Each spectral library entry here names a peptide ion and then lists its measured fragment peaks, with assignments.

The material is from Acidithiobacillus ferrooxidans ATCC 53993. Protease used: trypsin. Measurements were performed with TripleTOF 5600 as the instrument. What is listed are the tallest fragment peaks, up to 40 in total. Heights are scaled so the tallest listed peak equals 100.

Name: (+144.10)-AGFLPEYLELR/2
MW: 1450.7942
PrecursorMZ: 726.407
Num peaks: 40
110.070 22
120.079 23 imm F
145.108 27
175.117 20 y1+
216.153 21
227.101 24
280.166 18
288.203 23 y2+
291.214 33
390.167 25 internal-PEY
392.241 62 a3+
404.234 22
420.244 62 b3+
483.250 27
495.294 22
500.255 18
503.282 22
520.292 21
533.325 27 b4+
560.294 21
566.331 26
574.309 19
646.343 21
680.326 20
683.367 25
707.379 25
716.397 20
718.384 22
759.418 30 b6+
793.409 22
841.438 20
871.488 18
872.424 19
919.499 100 y7+
922.508 22
1032.584 37 y8+
1071.515 19
1236.657 36 y10+
1307.708 74
1451.792 61
Certainty: secure